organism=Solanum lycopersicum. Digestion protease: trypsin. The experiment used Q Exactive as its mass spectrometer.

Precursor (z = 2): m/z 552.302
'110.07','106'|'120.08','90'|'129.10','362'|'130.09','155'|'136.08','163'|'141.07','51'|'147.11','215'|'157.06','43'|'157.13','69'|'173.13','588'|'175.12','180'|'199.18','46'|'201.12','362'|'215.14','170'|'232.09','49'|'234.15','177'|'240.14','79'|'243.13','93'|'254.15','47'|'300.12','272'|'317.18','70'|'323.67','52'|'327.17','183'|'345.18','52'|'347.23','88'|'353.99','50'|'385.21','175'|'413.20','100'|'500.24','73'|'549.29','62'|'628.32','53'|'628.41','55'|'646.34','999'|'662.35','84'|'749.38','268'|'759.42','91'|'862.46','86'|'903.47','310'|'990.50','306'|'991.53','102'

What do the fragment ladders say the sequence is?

Precursor m/z = 552.302, charge = 2+, neutral mass = 1102.589 Da.

y ladder, read from the C-terminal end, beginning with water plus a proton (19.018):
y1 147.11: +128.09 = K
y2 234.15: +87.04 = S
y3 347.23: +113.08 = L/I
y5 549.29: +202.06 = a gap, perhaps A + M, or D + S
y6 646.34: +97.05 = P
y7 759.42: +113.08 = L/I
y9 903.47: +144.05 = a gap, perhaps G + S
y10 990.50: +87.03 = S
Last y ion to MH+: 113.10 = L/I

b series | from N-terminus | start H+ (1.007):
b2 201.12: +200.11 = a gap, perhaps L/I + S, or T + V
b4 345.18: +144.06 = a gap, perhaps G + S

Partial sequence: LS<gap 144.06>LP<gap 202.06>LSK. Each L may be isoleucine.

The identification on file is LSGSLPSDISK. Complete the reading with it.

The gap of 144.06 is GS, calculated 144.053.
The gap of 202.06 is SD, calculated 202.059.
Its calculated mass is 1102.587 Da, and the precursor gives 1102.589.

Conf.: confident
Peaks accounted for:
- 129.10: y1-H2O
- 130.09: y1-NH3
- 147.11: y1
- 173.13: a2
- 201.12: b2
- 232.09: SGS internal
- 234.15: y2
- 240.14: b3-H2O
- 300.12: PSD internal
- 317.18: a4
- 323.67: y6^2+
- 327.17: b4-H2O
- 345.18: b4
- 347.23: y3
- 385.21: SLPS internal
- 413.20: LPSD internal
- 500.24: PSDIS internal
- 549.29: y5
- 628.32: y6-H2O
- 646.34: y6
- 759.42: y7
- 903.47: y9
- 990.50: y10